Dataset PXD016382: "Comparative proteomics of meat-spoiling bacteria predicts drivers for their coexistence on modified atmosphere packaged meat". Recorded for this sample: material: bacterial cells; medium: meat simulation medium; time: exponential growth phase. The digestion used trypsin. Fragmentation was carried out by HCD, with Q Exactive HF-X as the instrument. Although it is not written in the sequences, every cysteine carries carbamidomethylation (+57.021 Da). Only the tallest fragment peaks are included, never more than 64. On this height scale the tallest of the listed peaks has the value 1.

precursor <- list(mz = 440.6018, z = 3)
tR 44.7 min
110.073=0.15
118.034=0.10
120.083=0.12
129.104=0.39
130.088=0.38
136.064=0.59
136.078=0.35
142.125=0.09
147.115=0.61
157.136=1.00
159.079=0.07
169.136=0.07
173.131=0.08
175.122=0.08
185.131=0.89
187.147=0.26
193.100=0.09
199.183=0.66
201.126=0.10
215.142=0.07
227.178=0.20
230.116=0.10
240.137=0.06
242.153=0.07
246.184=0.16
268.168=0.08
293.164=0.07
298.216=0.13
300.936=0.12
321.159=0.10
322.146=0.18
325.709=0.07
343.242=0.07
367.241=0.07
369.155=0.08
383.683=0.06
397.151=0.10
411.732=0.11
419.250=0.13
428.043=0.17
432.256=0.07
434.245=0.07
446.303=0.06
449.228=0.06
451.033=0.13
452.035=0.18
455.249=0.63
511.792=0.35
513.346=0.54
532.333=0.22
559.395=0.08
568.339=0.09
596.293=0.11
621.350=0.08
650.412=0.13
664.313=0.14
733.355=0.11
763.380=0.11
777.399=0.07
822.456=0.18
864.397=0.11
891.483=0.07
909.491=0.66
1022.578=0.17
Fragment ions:
ion	m/z
y1+ +K	147.12
y2+ +V	246.18
y5+ +PGI	513.35
y6+ +H	650.41
y6++	325.71
y8+ +GD	822.46
y8++	411.73
y9+ +S	909.49
y9++	455.25
y10+ +L	1022.58
y10++	511.79
y11++ +L	568.34
b2+ +LA	185.13
b3+ +L	298.22
y1-H2O+	129.10
y1-NH3+	130.09
y9-H2O+	891.48
a2+	157.14
int. LS-CO	173.13
int. LL-CO	199.18
int. LS	201.13
int. LL	227.18
int. PGI	268.17
int. PGIV	367.24
int. SGDH	397.15
immonium H	110.07
Leading candidate: LALLSGDHPGIVK (prob. 99%)
Modified residues: none
Formula: C60H102N16O17
Monoisotopic mass: 1318.7609 Da
Error: +17.2 ppm
Cleavages seen: 8 of 12
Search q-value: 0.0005
Protein: Pyrroline-5-carboxylate reductase (proC, A0AAW9JUV1)
Position in protein: 219-231
Precursor neutral mass: 1318.784 Da